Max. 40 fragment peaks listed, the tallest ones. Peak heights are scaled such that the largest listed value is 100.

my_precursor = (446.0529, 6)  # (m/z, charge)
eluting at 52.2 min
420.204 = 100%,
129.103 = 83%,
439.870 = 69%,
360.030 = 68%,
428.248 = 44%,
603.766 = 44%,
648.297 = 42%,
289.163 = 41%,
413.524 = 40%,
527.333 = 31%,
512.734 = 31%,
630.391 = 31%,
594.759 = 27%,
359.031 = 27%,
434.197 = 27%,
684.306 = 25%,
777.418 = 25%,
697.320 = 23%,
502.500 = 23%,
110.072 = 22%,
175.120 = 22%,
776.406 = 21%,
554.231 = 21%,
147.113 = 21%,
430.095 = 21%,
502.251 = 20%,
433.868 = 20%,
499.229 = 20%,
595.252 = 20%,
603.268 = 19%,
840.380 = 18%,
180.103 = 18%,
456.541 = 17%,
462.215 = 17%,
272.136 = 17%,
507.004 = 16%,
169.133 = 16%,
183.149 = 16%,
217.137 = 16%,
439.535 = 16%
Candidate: HTTERDFHVDEQTTVKVPMMNR
Confidence: 0.90
PTMs: none
Chemical formula: C112H179N35O37S2
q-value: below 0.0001
Protein's organism: Bos taurus
Observed mass: 2670.274 Da
Residues the ladder does not order: H1-H8, V9-D10, T13-V17, P18-M19
Peak assignments: y3 = 420.204 | y5 = 648.297 | y2 = 289.163 | b10³⁺ = 413.524 | b8²⁺ = 512.734 | b11²⁺ = 684.306 | H immonium = 110.072 | y1 = 175.120 | b12³⁺ = 499.229 | b14-H2O²⁺ = 840.380 | b11³⁺ = 456.541 | y2-NH3 = 272.136

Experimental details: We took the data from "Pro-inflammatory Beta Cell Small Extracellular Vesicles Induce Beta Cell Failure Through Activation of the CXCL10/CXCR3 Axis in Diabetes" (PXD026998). The sample originates from Mus musculus. Sample details: strain: MIN6; material: small extracellular vesicles from beta cells; treatment: pro-inflammatory cytokines. The proteins had been digested by trypsin. These are HCD spectra acquired on Orbitrap Fusion Lumos.